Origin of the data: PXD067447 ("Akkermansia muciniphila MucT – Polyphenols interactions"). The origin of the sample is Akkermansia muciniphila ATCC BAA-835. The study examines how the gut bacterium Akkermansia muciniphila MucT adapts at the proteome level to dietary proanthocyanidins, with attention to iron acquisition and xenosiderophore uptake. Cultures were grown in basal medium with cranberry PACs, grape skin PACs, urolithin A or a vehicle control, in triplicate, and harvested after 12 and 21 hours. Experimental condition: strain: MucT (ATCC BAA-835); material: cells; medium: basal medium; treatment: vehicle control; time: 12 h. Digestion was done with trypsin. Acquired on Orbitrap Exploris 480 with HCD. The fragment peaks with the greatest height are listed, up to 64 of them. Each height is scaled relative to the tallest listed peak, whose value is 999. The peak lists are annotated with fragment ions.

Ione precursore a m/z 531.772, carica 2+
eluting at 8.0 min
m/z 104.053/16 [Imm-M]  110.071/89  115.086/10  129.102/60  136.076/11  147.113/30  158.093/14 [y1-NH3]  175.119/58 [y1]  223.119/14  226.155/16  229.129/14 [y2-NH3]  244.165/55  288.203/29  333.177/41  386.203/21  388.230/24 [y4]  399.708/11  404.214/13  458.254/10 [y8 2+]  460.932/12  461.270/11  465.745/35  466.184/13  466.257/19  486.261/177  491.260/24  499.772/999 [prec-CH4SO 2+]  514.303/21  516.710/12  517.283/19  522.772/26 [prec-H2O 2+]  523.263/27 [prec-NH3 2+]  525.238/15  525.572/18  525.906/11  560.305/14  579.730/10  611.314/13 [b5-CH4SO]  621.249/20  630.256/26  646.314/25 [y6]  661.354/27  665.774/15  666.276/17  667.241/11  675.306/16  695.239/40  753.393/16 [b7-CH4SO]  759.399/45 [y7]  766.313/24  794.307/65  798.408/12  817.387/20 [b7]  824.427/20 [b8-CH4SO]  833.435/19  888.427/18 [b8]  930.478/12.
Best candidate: M[Oxidation]RIEEAAAR (prob. 90%)
PTMs: oxidation on M1
Chemical formula: C42H75N15O15S
Monoisotopic mass: 1061.5288 Da
Protein: methylmalonyl-CoA mutase (Amuc_1983, B2UNS8)
Precursor neutral mass: 1061.529 Da
Order not shown by the fragments: none